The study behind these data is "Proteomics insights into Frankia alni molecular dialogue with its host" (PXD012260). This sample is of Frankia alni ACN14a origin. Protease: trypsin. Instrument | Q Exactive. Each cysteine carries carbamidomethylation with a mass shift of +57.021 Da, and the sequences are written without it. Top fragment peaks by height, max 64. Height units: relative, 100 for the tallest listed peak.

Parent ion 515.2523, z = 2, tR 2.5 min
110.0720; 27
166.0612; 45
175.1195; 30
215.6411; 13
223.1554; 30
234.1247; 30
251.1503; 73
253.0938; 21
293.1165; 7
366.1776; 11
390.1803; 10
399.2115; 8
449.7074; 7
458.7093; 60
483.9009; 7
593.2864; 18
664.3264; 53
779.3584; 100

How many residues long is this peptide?
It contains 9 residues.

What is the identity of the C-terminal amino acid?
The residue is arginine (R).

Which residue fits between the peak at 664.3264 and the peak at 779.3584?
The distance between the peaks is 115.0320, which fits the residue mass of aspartate (D), 115.0269.

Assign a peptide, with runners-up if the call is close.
{"LHDAGHSHR": "99%"}

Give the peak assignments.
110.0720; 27 immonium H
166.0612; 45 none
175.1195; 30 y1
215.6411; 13 none
223.1554; 30 a2
234.1247; 30 none
251.1503; 73 b2
253.0938; 21 internal HD
293.1165; 7 none
366.1776; 11 b3
390.1803; 10 y7++
399.2115; 8 y3
449.7074; 7 y8-H2O++
458.7093; 60 y8++
483.9009; 7 none
593.2864; 18 y5
664.3264; 53 y6
779.3584; 100 y7

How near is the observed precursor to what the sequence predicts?
The computed m/z is 515.2523; the error is therefore 0.0 ppm.

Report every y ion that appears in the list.
y1, y3, y5, y6, y7 and y8.

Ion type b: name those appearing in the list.
b2 and b3.